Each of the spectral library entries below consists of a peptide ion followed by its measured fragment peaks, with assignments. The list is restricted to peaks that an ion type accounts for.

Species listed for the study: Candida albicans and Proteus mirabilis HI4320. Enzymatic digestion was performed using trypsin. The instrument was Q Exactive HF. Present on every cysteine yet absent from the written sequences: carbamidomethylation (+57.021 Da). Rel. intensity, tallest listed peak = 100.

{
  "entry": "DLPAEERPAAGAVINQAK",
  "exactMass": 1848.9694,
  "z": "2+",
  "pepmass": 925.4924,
  "ms2": [[129.102, 71.0, "y(1)-H2O"], [130.086, 38.4, "y(1)-NH3"], [141.102, 17.1, "internal-PA-CO"], [147.112, 58.7, "y(1)"], [169.097, 18.8, "internal-PA"], [200.102, 10.0, "internal-QA"], [200.140, 15.3, "y(2)-H2O"], [201.123, 100.0, "a(2)"], [218.150, 77.7, "y(2)"], [228.134, 18.8, "internal-IN"], [229.118, 19.3, "b(2)"], [243.108, 45.4, "internal-NQ"], [298.139, 21.1, "internal-PAE"], [314.144, 21.0, "internal-NQA"], [326.169, 13.5, "b(3)"], [328.198, 34.8, "y(3)-H2O"], [329.180, 61.0, "y(3)-NH3"], [346.210, 26.1, "y(3)"], [356.193, 13.9, "internal-INQ"], [427.182, 9.6, "internal-PAEE"], [443.222, 35.4, "y(4)-NH3"], [460.250, 66.4, "y(4)"], [467.258, 13.3, "internal-PAAGAV"], [573.336, 29.6, "y(5)"], [672.397, 13.0, "y(6)"], [811.403, 31.5, "b(7)"], [962.458, 8.6, "b(9)-NH3"], [1039.581, 18.1, "y(11)"], [1107.540, 11.1, "b(11)"], [1150.577, 10.4, "a(12)"], [1178.573, 38.4, "b(12)"], [1249.644, 45.4, "a(13)"], [1277.640, 62.7, "b(13)"], [1362.739, 56.1, "a(14)"], [1390.726, 40.3, "b(14)"], [1504.772, 28.7, "b(15)"], [1604.822, 17.6, "y(16)-NH3"], [1632.812, 11.7, "b(16)"]]
}
Match probability: 99%